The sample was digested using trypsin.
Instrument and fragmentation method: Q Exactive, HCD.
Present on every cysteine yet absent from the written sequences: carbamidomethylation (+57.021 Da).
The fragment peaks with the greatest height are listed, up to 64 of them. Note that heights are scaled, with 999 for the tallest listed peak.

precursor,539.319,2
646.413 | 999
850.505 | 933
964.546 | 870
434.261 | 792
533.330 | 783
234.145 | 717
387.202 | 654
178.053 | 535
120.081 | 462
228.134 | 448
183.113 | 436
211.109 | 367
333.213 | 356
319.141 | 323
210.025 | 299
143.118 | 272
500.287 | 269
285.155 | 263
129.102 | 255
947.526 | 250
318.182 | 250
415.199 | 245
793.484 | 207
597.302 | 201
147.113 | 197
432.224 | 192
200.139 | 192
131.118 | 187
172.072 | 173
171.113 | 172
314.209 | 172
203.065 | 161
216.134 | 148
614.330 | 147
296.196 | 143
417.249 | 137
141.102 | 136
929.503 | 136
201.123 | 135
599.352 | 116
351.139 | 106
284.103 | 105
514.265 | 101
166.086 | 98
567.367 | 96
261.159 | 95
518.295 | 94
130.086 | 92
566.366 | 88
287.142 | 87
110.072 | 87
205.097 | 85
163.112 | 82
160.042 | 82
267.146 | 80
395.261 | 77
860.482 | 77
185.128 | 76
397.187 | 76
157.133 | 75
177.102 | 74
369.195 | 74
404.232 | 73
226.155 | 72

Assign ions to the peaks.
147.113 y1 +K
234.145 y2 +S
333.213 y3 +V
434.261 y4 +T
533.330 y5 +V
646.413 y6 +L
793.484 y7 +F
850.505 y8 +G
964.546 y9 +N
228.134 b2 +IN
285.155 b3 +G
432.224 b4 +F
129.102 y1-H2O
130.086 y1-NH3
216.134 y2-H2O
947.526 y9-NH3
211.109 b2-NH3
267.146 b3-H2O
415.199 b4-NH3
200.139 a2
404.232 a4
172.072 int(NG)
177.102 int(GF-CO)
183.113 int(VT-H2O)
201.123 int(VT)
205.097 int(GF)
261.159 int(FL)
296.196 int(LVT-H2O)
314.209 int(LVT)
318.182 int(GFL)
319.141 int(NGF)
417.249 int(GFLV)
120.081 imm(F)

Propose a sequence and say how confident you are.
INGFLVTVSK
Posterior probability: 99%
Alternative assignments: none

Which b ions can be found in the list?
b2, b3 and b4.

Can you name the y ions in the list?
y1, y2, y3, y4, y5, y6, y7, y8 and y9.

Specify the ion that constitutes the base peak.
m/z: 646.413 | Ion: y6 | Description: the last 6 residues (LVTVSK), charge 1+

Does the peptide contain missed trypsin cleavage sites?
None present.